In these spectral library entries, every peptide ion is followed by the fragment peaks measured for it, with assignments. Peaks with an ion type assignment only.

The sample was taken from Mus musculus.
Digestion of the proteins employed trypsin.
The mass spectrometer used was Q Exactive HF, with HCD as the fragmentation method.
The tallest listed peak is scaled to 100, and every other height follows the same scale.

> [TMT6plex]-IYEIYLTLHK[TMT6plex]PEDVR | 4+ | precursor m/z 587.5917
136.076;100 "Y immonium"
158.092;8 "y1-NH3"
175.119;28 "y1"
187.144;7 "internal LT-CO"
197.128;6 "internal LT-H2O"
215.139;3 "internal LT"
230.170;76 "tag ion"
257.161;7 "y2-NH3"
274.187;96 "y2"
315.259;10 "a1"
342.129;7 "internal PED"
343.254;27 "b1"
389.214;3 "y3"
495.324;7 "internal HK[TMT6plex]"
506.318;22 "b2"
555.317;6 "y7²⁺"
584.361;2 "internal K[TMT6plex]PE"
607.365;16 "a3"
611.858;8 "y8²⁺"
615.309;19 "y5"
635.361;80 "b3"
662.383;3 "y9²⁺"
699.387;11 "internal K[TMT6plex]PED"
720.450;3 "a4"
748.445;34 "b4"
883.512;6 "a5"
911.508;19 "b5"
972.566;3 "y6"
1107.628;3 "b7-H2O"
Estimated probability: 99%

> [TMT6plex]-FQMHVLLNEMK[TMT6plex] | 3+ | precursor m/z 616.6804
120.081;3 "F immonium"
185.165;6 "internal VL-CO"
209.140;3 "internal HV-CO"
213.160;2 "internal VL"
230.171;43 "tag ion"
237.134;1 "internal HV"
244.093;2 "internal NE"
376.276;29 "y1"
377.238;15 "b1"
387.202;19 "b4²⁺"
436.738;8 "b5²⁺"
477.303;2 "a2"
505.297;75 "b2"
507.317;21 "y2"
608.343;25 "a3"
618.348;7 "y3-H2O"
636.338;100 "b3"
733.378;3 "y4-NH3"
745.402;8 "a4"
750.403;18 "y4"
773.398;20 "b4"
846.464;2 "y5-NH3"
863.485;8 "y5"
976.571;3 "y6"
Estimated probability: 99%

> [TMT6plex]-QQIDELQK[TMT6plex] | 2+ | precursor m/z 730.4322
230.170;100 "tag ion"
242.150;1 "internal QI"
245.077;4 "internal DE"
330.234;21 "a1"
340.150;1 "internal IDE-H2O"
358.160;2 "internal IDE"
358.229;25 "b1"
376.276;25 "y1"
458.293;7 "a2"
486.287;28 "b2"
487.308;3 "y2-NH3"
504.334;12 "y2"
571.374;5 "a3"
599.372;7 "b3"
617.419;8 "y3"
697.371;2 "b4-NH3"
714.399;30 "b4"
746.462;14 "y4"
815.446;5 "a5"
843.442;18 "b5"
861.489;9 "y5"
928.532;2 "a6"
956.526;5 "b6"
974.573;6 "y6"
1084.585;4 "b7"
1102.634;1 "y7"
Estimated probability: 99%

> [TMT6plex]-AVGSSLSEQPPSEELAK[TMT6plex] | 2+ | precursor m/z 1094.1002
230.170;100 "tag ion"
273.213;16 "a1"
301.207;46 "b1"
372.281;7 "a2"
376.276;40 "y1"
400.276;25 "b2"
411.187;3 "internal PPSE"
443.177;5 "internal PSEE"
447.313;31 "y2"
457.297;18 "b3"
540.230;12 "internal PPSEE"
544.330;19 "b4"
560.398;13 "y3"
603.367;5 "a5"
613.351;3 "b5-H2O"
631.361;23 "b5"
716.450;4 "a6"
726.436;4 "b6-H2O"
744.444;19 "b6"
831.478;13 "b7"
905.515;4 "y6"
932.522;5 "a8"
942.506;6 "b8-H2O"
960.520;21 "b8"
1002.567;18 "y7"
1060.583;6 "a9"
1088.579;27 "b9"
1099.621;39 "y8"
Estimated probability: 99%